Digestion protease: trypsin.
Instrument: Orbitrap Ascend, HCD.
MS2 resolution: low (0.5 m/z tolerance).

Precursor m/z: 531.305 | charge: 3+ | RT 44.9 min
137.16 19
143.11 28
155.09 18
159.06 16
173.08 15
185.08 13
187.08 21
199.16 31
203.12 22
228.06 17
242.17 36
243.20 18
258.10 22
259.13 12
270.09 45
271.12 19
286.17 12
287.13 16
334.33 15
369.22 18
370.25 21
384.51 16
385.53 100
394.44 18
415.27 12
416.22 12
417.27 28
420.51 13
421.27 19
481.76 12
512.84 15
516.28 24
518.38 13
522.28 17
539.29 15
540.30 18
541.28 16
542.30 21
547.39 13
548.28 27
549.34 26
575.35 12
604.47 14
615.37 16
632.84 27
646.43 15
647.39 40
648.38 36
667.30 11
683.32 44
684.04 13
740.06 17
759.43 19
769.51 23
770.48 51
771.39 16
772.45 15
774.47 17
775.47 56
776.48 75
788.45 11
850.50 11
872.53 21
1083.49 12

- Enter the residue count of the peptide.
  15 residues.

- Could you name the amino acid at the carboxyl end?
  Lysine (K).

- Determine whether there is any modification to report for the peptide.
  Yes, this peptide carries a heavy SILAC label on K8 and a heavy SILAC label on K15.

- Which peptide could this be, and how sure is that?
    ILTGGADK[Label:13C(6)15N(2)]NVVVFDK[Label:13C(6)15N(2)], 99%

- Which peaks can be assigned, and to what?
  155.09 is y(1) | 270.09 is y(2) | 417.27 is y(3) | 516.28 is y(4) | 615.37 is y(5) | 540.30 is y(9)^2 | 384.51 is y(10)^3 | 604.47 is y(11)^2 | 632.84 is y(12)^2 | 683.32 is y(13)^2 | 740.06 is y(14)^2 | 539.29 is b(11)^2 | 137.16 is y(1)-H2O | 199.16 is a(2)

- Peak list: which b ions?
  b11.

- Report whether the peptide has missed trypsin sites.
  There are none.